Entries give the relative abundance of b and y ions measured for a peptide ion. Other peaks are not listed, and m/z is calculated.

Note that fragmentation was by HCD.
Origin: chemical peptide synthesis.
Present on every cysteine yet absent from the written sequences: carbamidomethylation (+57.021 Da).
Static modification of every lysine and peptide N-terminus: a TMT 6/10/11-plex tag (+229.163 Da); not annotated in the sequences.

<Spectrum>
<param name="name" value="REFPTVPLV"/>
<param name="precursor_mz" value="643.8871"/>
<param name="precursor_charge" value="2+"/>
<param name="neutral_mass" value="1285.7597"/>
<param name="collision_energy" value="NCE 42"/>
<peakList>
<peak peak_mz="118.086" abundance="4" annotation="y1"/>
<peak peak_mz="231.170" abundance="69" annotation="y2"/>
<peak peak_mz="328.223" abundance="56" annotation="y3"/>
<peak peak_mz="380.221" abundance="39" annotation="b4^2"/>
<peak peak_mz="386.271" abundance="31" annotation="b1"/>
<peak peak_mz="427.292" abundance="2" annotation="y4"/>
<peak peak_mz="430.745" abundance="100" annotation="b5^2"/>
<peak peak_mz="480.279" abundance="36" annotation="b6^2"/>
<peak peak_mz="515.314" abundance="21" annotation="b2"/>
<peak peak_mz="528.806" abundance="25" annotation="b7^2"/>
<peak peak_mz="585.348" abundance="3" annotation="b8^2"/>
<peak peak_mz="662.382" abundance="15" annotation="b3"/>
<peak peak_mz="759.435" abundance="5" annotation="b4"/>
<peak peak_mz="772.460" abundance="2" annotation="y7"/>
<peak peak_mz="860.483" abundance="47" annotation="b5"/>
<peak peak_mz="959.551" abundance="18" annotation="b6"/>
</peakList>
</Spectrum>

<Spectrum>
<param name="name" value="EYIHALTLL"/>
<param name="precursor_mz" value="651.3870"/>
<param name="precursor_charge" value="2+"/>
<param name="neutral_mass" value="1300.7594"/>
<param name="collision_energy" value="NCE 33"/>
<peakList>
<peak peak_mz="245.186" abundance="6" annotation="y2"/>
<peak peak_mz="346.234" abundance="1" annotation="y3"/>
<peak peak_mz="359.213" abundance="2" annotation="b1"/>
<peak peak_mz="386.713" abundance="86" annotation="b4^2"/>
<peak peak_mz="422.232" abundance="100" annotation="b5^2"/>
<peak peak_mz="478.774" abundance="37" annotation="b6^2"/>
<peak peak_mz="522.276" abundance="6" annotation="b2"/>
<peak peak_mz="529.298" abundance="36" annotation="b7^2"/>
<peak peak_mz="585.840" abundance="7" annotation="b8^2"/>
<peak peak_mz="635.360" abundance="24" annotation="b3"/>
<peak peak_mz="772.419" abundance="10" annotation="b4"/>
<peak peak_mz="843.456" abundance="7" annotation="b5"/>
<peak peak_mz="956.540" abundance="2" annotation="b6"/>
</peakList>
</Spectrum>

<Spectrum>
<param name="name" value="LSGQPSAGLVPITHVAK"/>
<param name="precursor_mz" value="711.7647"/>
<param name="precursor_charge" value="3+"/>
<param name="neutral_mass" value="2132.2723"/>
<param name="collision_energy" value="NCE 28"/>
<peakList>
<peak peak_mz="342.224" abundance="15" annotation="y4^2"/>
<peak peak_mz="343.254" abundance="2" annotation="b1"/>
<peak peak_mz="376.276" abundance="11" annotation="y1"/>
<peak peak_mz="392.748" abundance="16" annotation="y5^2"/>
<peak peak_mz="430.286" abundance="2" annotation="b2"/>
<peak peak_mz="447.313" abundance="41" annotation="y2"/>
<peak peak_mz="487.308" abundance="1" annotation="b3"/>
<peak peak_mz="497.816" abundance="92" annotation="y7^2"/>
<peak peak_mz="546.381" abundance="21" annotation="y3"/>
<peak peak_mz="547.350" abundance="11" annotation="y8^2"/>
<peak peak_mz="615.366" abundance="24" annotation="b4"/>
<peak peak_mz="632.403" abundance="3" annotation="y10^2"/>
<peak peak_mz="683.440" abundance="18" annotation="y4"/>
<peak peak_mz="711.438" abundance="100" annotation="y12^2"/>
<peak peak_mz="759.964" abundance="4" annotation="y13^2"/>
<peak peak_mz="784.488" abundance="13" annotation="y5"/>
<peak peak_mz="794.456" abundance="10" annotation="b14^2"/>
<peak peak_mz="799.451" abundance="3" annotation="b6"/>
<peak peak_mz="843.991" abundance="14" annotation="b15^2"/>
<peak peak_mz="870.488" abundance="5" annotation="b7"/>
<peak peak_mz="879.509" abundance="3" annotation="b16^2"/>
<peak peak_mz="896.020" abundance="1" annotation="y16^2"/>
<peak peak_mz="897.572" abundance="3" annotation="y6"/>
<peak peak_mz="927.510" abundance="28" annotation="b8"/>
<peak peak_mz="994.625" abundance="58" annotation="y7"/>
<peak peak_mz="1040.594" abundance="23" annotation="b9"/>
<peak peak_mz="1093.693" abundance="3" annotation="y8"/>
<peak peak_mz="1139.662" abundance="39" annotation="b10"/>
<peak peak_mz="1349.799" abundance="3" annotation="b12"/>
<peak peak_mz="1450.847" abundance="2" annotation="b13"/>
</peakList>
</Spectrum>